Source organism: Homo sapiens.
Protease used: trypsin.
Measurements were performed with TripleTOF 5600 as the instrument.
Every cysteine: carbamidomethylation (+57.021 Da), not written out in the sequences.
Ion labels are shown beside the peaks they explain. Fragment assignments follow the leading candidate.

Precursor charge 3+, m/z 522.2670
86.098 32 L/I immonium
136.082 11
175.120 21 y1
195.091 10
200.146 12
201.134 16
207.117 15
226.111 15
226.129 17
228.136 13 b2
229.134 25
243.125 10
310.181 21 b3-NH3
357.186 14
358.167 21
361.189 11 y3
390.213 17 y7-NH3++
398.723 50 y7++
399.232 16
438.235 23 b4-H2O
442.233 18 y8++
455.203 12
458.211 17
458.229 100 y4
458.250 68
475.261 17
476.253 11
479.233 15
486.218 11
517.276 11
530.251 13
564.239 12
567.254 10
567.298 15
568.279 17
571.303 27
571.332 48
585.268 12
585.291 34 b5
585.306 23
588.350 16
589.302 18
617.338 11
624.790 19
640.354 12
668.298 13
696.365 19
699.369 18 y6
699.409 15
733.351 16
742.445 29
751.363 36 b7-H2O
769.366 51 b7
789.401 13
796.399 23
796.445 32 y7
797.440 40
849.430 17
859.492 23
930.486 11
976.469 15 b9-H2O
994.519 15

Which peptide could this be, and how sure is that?
QVVEEPSPQLPADR (99%)